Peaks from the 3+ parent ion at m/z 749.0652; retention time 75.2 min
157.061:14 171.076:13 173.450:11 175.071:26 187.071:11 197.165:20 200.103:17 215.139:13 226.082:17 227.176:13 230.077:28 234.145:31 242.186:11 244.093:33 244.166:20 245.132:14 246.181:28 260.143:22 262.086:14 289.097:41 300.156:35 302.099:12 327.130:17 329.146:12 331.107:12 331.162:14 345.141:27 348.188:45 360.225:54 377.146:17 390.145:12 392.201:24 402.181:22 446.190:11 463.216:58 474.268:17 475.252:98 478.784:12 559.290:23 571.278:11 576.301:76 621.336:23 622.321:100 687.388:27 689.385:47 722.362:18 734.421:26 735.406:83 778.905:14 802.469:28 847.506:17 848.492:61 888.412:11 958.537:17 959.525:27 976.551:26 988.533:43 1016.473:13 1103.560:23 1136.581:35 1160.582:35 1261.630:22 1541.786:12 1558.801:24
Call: KLGEMKPSLTGN(deam)GELIIDNSK, near certain, 99%
Chemical formula: C96H165N25O34S
Monoisotopic mass: 2244.1671 Da
Explained intensity: 37%
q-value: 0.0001
Measured neutral mass: 2244.174 Da
Order taken from the database: K1-L2, G3-M5, P7-L9, G13-E14, S20-K21
Annotated peaks: 234.15 -> y2 | 348.19 -> y3 | 463.22 -> y4 | 576.30 -> y5 | 689.39 -> y6 | 802.47 -> y7 | 988.53 -> y9 | 1103.56 -> y10 | 1160.58 -> y11 | 1261.63 -> y12 | 1558.80 -> y15 | 242.19 -> b2 | 559.29 -> b5 | 687.39 -> b6 | 722.36 -> b14 2+ | 778.91 -> b15 2+ | 331.16 -> y3-NH3 | 446.19 -> y4-NH3 | 1541.79 -> y15-NH3 | 230.08 -> internal-GN(deam)G | 300.16 -> internal-LGE | 302.10 -> internal-N(deam)GE

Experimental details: The origin of the sample is Fusobacterium nucleatum subsp. nucleatum ATCC 23726. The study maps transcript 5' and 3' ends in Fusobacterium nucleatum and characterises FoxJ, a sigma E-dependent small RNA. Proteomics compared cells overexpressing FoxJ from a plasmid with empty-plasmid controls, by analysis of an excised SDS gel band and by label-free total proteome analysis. The protein sample was treated with trypsin for digestion. Instrument: Orbitrap Fusion; fragmentation: HCD.